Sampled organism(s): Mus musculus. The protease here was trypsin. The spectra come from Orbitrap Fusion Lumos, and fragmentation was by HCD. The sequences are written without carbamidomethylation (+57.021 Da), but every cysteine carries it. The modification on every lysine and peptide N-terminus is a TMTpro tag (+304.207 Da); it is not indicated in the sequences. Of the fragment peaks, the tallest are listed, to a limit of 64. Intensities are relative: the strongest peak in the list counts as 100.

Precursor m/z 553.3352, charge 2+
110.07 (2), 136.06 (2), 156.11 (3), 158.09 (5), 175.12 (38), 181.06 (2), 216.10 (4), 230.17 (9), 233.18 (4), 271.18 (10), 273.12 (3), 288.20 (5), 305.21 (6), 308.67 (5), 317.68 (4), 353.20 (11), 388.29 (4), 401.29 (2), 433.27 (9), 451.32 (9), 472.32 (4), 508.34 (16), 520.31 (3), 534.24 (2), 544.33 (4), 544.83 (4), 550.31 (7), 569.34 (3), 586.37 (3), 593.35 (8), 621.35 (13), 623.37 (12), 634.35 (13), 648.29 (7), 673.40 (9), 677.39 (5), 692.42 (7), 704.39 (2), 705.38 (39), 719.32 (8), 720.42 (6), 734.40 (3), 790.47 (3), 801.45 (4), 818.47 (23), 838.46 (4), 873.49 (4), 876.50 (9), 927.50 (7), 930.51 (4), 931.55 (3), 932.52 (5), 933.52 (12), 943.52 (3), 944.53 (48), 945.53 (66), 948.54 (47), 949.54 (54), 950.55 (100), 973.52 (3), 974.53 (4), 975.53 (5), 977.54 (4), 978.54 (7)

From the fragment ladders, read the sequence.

The neutral mass of the precursor (m/z 553.3352, 2+) is 1104.656 Da.

y ladder, starting at 19.018 for water plus a proton, read from the C-terminus:
y1 175.12: +156.10 = R
y2 288.20: +113.08 = L/I
y3 401.29: +113.09 = L/I
y4 472.32: +71.03 = A
y5 586.37: +114.05 = N
y6 673.40: +87.03 = S
From the final y ion to the full peptide (MH+): 432.26 = Q with the terminal +304.21

Here is the b series, read from the N-terminus and starting from a proton (1.007):
b1 433.27: +432.26 = Q with the terminal +304.21
b2 520.31: +87.04 = S
b3 634.35: +114.04 = N
b4 705.38: +71.03 = A
b5 818.47: +113.09 = L/I
b6 931.55: +113.08 = L/I
The whole peptide (MH+ - H2O) lies 156.10 above the last b ion, matching R

QSNAILR is the matched peptide, and its calculated mass is 1104.658 Da. Caveat: nothing in these steps tells L from I.

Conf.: 0.99
Marked peaks: 158.09 [y1-NH3]; 175.12 [y1]; 271.18 [y2-NH3]; 273.12 [internal-SNA]; 288.20 [y2]; 305.21 [tag ion]; 401.29 [y3]; 433.27 [b1]; 472.32 [y4]; 520.31 [b2]; 544.33 [prec-H2O++]; 544.83 [prec-NH3++]; 569.34 [y5-NH3]; 586.37 [y5]; 634.35 [b3]; 673.40 [y6]; 677.39 [a4]; 705.38 [b4]; 790.47 [a5]; 818.47 [b5]; 931.55 [b6]